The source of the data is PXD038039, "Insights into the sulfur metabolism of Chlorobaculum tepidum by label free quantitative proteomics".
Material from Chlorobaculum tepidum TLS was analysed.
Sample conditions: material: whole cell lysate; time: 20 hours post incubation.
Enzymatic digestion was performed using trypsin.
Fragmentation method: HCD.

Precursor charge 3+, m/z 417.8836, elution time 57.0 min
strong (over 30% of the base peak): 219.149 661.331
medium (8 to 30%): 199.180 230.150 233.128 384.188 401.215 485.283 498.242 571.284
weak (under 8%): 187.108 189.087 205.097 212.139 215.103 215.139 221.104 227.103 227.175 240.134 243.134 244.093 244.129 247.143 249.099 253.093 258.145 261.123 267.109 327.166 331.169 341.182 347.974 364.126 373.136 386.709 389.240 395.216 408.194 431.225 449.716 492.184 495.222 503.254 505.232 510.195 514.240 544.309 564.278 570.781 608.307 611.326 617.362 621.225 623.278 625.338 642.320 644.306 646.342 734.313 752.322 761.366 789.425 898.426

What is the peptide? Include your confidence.
  FVDTKPYPER, probability 99%

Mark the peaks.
[(401.215, "y3"), (564.278, "y4"), (661.331, "y5"), (331.169, "y5(2+)"), (789.425, "y6"), (395.216, "y6(2+)"), (503.254, "y8(2+)"), (247.143, "b2"), (384.188, "y3-17"), (644.306, "y5-17"), (219.149, "a2"), (187.108, "int. VD-28"), (212.139, "int. TK-18"), (215.103, "int. VD"), (227.103, "int. PE"), (230.150, "int. TK"), (233.128, "int. PY-28"), (261.123, "int. PY")]
Probably mixed in: LLEHDQELEK, 3+, precursor 418.55. Ions: b2 227.175, y3 389.240, b5 608.307, y5 646.342, y6 761.366, y7 898.426